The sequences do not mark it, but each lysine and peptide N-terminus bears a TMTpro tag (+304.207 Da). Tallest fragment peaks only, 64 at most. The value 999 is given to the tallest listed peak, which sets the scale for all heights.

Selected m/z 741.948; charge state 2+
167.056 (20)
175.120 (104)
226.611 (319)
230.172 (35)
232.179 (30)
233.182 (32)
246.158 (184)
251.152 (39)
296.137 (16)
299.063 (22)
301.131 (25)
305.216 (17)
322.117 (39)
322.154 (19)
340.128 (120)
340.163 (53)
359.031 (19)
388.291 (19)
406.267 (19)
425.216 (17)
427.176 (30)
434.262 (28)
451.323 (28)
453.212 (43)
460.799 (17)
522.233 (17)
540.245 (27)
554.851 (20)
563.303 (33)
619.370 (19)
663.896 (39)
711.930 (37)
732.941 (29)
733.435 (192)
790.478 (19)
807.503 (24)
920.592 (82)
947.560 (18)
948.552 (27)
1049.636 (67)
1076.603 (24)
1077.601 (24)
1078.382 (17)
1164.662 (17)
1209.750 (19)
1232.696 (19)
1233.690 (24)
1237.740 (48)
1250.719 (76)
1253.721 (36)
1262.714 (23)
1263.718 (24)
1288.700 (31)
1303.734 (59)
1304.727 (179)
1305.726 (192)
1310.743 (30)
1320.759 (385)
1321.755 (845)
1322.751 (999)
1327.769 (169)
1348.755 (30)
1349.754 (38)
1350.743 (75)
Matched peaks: 733.435 [prec-NH3(2+)], 246.158 [y2], 175.120 [y1], 920.592 [y5], 1049.636 [y6], 1237.740 [b5], 563.303 [b2], 732.941 [prec-H2O(2+)], 434.262 [b1], 807.503 [y4], 554.851 [b4(2+)], 406.267 [a1], 619.370 [b5(2+)], 790.478 [y4-NH3], 305.216 [tag ion], 460.799 [y5(2+)]
Putative IDs: {"EELKEAR": "90%", "EEIKEAR": "10%"}
The sequence fits with Ile and with Leu.
PTMs: only the fixed ones | Formula: C52[13C]14H113N13[15N]4O20 | Theoretical neutral mass: 1481.8699 Da | Backbone bonds with an ion: 6 of 6 | Order not shown by the fragments: none

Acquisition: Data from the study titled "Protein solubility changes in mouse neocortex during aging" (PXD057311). Sample from Mus musculus. Recorded for this sample: run type: fraction series; material: neocortex; fraction: basic pH fraction 54. The protease used was trypsin. Tandem mass spectra were obtained on Orbitrap Exploris 480 by means of HCD fragmentation.